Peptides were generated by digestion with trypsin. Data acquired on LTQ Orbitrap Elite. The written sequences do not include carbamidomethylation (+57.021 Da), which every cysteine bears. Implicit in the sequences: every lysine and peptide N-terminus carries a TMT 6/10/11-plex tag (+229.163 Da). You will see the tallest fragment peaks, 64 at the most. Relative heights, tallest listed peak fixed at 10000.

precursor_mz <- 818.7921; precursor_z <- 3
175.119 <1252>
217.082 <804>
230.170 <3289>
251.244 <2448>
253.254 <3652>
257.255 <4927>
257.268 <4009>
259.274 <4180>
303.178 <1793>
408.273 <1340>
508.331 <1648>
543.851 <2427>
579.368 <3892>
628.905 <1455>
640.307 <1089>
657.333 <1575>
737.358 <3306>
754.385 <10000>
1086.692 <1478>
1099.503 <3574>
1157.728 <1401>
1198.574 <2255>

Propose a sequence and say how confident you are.
  VKEVTAAVVSEEPPQEQR (prob. 0.99)

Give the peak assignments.
| m/z | ion |
|---|---|
| 175.119 | y1 |
| 217.082 | internal SE |
| 230.170 | tag ion |
| 303.178 | y2 |
| 408.273 | b3 2+ |
| 508.331 | b5 2+ |
| 543.851 | b6 2+ |
| 579.368 | b7 2+ |
| 628.905 | b8 2+ |
| 640.307 | y5-NH3 |
| 657.333 | y5 |
| 737.358 | y6-NH3 |
| 754.385 | y6 |
| 1086.692 | b6 |
| 1099.503 | y9 |
| 1157.728 | b7 |
| 1198.574 | y10 |

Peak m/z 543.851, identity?
It is b6 2+ at m/z 543.851: the first 6 residues (VKEVTA), charge 2+.

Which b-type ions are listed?
b3, b5, b6, b7 and b8.